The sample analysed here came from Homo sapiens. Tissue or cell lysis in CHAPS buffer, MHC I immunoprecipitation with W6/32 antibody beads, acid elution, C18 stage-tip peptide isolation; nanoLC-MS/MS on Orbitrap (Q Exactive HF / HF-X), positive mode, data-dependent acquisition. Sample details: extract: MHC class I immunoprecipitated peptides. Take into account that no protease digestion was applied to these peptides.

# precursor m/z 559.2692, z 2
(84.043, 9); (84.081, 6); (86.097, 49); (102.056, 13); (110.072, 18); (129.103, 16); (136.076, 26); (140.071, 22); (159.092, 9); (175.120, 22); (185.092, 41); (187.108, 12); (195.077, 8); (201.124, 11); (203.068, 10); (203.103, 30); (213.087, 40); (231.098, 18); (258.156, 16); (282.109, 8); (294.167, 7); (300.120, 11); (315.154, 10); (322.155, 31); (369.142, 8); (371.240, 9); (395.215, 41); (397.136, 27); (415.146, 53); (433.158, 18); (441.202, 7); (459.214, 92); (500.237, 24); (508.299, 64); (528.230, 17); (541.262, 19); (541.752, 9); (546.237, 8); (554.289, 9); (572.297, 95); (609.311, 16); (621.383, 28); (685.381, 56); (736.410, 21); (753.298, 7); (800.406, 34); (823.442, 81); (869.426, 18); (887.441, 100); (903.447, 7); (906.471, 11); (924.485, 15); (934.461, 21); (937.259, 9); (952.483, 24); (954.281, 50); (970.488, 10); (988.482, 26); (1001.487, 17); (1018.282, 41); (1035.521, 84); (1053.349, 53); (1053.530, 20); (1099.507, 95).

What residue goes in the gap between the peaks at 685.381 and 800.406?
The spacing comes out at 115.025. That corresponds to aspartate (D), residue mass 115.027.

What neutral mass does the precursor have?
The value is 1116.524 Da, the product of (m/z − 1.00728) and 2.

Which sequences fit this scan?
ETSDILHRM(+15.99)
Estimated confidence: 0.99

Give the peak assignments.
mz,ion
887.441,y7
572.297,y4
459.214,y3
823.442,y7-64
508.299,y4-64
685.381,y5
415.146,b4-18
86.097,immonium L/I
395.215,y3-64
213.087,b2-18
800.406,y6
322.155,y2
203.103,a2
621.383,y5-64
988.482,y8
952.483,b8
736.410,y6-64
110.072,immonium H
433.158,b4
869.426,y7-18
231.098,b2
528.230,b5-18
258.156,y2-64
924.485,a8
102.056,a1
300.120,b3-18
970.488,y8-18
203.068,int SD
554.289,y4-18
84.043,immonium E-18
546.237,b5
441.202,y3-18
294.167,int HR

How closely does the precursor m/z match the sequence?
theoretical_mz=559.2690; error=+0.4 ppm.

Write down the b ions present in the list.
b2, b4, b5 and b8.

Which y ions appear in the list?
y2, y3, y4, y5, y6, y7 and y8.

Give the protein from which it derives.
Serine/threonine-protein kinase TBK1 (TBK1, Q9UHD2), residues 301 to 309.